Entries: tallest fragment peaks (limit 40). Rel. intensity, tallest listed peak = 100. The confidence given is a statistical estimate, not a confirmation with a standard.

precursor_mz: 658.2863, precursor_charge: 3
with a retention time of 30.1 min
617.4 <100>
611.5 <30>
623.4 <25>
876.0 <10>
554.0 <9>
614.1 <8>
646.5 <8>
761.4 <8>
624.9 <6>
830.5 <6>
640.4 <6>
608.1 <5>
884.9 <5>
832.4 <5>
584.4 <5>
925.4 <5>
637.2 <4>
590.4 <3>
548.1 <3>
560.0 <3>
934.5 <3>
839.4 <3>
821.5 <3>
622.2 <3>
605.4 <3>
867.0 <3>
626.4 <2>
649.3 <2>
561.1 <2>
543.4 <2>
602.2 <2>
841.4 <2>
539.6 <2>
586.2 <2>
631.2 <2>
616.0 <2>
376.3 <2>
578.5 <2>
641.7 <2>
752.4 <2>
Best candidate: (tmt)-AEISC(cam)TDNQDGTC(cam)SVS, 0.60 / something unlisted, 0.40
Measured neutral mass: 1971.837 Da
Identified fragments: {"b14-H2O++": 876.0, "b12++": 761.4, "b9++": 624.9, "b14++": 884.9, "b15++": 934.5, "b3+": 543.4, "b13++": 841.4}

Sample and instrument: The sample was prepared from Homo sapiens. Recorded for this sample: run type: fraction series; strain: Jurkat; material: cells; health: T-cell acute lymphoblastic leukemia cell line; time: 4 hours; tmt channels: vehicle (DMSO) x3, ALV1 1 µM, ALV2 1 µM; fraction: 9. Protein cleavage by trypsin. Mass spectrometer Orbitrap Fusion Lumos, fragmentation CID. MS2 resolution: low (0.5 m/z tolerance).